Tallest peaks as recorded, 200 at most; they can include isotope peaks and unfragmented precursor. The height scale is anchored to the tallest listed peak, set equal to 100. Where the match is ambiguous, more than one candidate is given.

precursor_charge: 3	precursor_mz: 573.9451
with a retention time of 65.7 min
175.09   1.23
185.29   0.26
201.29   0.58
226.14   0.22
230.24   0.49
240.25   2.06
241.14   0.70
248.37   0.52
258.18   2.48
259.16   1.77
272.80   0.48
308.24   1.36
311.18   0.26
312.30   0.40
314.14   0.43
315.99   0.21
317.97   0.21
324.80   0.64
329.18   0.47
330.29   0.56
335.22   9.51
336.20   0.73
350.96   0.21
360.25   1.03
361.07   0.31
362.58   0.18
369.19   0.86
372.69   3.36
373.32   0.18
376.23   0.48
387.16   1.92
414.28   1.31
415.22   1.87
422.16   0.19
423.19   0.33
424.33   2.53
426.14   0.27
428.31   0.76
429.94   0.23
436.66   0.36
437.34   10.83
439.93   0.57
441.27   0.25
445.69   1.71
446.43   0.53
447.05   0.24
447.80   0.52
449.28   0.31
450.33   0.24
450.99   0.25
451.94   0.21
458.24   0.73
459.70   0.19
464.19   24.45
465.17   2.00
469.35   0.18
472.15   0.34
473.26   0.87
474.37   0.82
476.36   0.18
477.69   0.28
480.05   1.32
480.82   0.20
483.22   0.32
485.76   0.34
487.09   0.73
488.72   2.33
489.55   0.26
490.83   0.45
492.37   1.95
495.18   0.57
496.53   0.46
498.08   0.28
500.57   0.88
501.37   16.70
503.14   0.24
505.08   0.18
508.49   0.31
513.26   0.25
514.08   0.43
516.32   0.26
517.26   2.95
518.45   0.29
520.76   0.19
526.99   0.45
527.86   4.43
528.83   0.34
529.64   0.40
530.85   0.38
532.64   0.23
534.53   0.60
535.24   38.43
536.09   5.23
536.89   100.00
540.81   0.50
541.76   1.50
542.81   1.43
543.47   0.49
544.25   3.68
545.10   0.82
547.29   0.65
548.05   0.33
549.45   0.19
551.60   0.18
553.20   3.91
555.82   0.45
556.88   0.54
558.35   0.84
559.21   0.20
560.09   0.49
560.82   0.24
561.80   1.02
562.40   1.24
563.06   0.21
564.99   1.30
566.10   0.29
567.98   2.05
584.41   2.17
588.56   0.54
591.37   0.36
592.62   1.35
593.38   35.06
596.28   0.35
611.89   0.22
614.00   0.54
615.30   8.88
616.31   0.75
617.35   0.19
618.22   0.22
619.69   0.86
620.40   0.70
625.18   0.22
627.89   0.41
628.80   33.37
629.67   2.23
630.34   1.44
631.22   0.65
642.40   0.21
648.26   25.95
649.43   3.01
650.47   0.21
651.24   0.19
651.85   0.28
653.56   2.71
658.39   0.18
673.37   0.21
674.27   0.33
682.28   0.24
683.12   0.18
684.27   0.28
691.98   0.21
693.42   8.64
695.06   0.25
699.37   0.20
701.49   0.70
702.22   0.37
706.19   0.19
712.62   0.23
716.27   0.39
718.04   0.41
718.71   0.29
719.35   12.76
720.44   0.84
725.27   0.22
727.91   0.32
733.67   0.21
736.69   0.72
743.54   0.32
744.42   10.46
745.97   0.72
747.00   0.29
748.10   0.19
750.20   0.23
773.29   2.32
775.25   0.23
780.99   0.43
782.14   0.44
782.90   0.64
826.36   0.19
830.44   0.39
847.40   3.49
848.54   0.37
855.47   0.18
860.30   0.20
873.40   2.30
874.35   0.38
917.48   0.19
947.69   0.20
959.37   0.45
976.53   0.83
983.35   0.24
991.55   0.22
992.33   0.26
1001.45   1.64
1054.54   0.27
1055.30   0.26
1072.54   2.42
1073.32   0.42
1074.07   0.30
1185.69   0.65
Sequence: (+229.16)-DQAAEEQALAEC(+57.02)R
Probability correct: 99%
Modifications: a TMT 6/10/11-plex tag on the N-terminus and carbamidomethylation on C12
Precursor error: +2.2 ppm
Backbone bonds with an ion: 10 of 12
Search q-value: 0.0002
Protein: 6-deoxyerythronolide-B synthase EryA1 (PAPYR_2110, A0ABQ8UUU9)
Position in protein: 3871-3883
Observed mass: 1718.813 Da
Order not shown by the fragments: D1-A3
Fragment assignments:
m/z 536.89: b8++
m/z 535.24: y4
m/z 593.38: b9++
m/z 628.80: b10++
m/z 648.26: y5
m/z 464.19: y3
m/z 501.37: b7++
m/z 719.35: y6
m/z 437.34: b6++
m/z 744.42: b5
m/z 335.22: y2
m/z 615.30: b4
m/z 693.42: b11++
m/z 536.09: y4 isotope
m/z 527.86: b8-H2O++
m/z 553.20: y9++
m/z 544.25: b3
m/z 847.40: y7
m/z 372.69: b5++
m/z 649.43: y5 isotope
m/z 517.26: y4-H2O
m/z 424.33: y7++
m/z 1072.54: b8
m/z 488.72: y8++
m/z 773.29: b12++
m/z 873.40: b6
m/z 584.41: b9-H2O++
m/z 567.98: precursor-H2O+++
m/z 465.17: y3 isotope
m/z 720.44: y6 isotope
m/z 545.10: b3 isotope
m/z 616.31: b4 isotope
m/z 874.35: b6 isotope
m/z 848.54: y7 isotope
m/z 518.45: y4-H2O isotope

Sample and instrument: Sampled organism(s): Paratrimastix pyriformis. The protease used was trypsin. Spectra were acquired by CID fragmentation; the instrument was Orbitrap Fusion. MS2 resolution: low (0.5 m/z tolerance).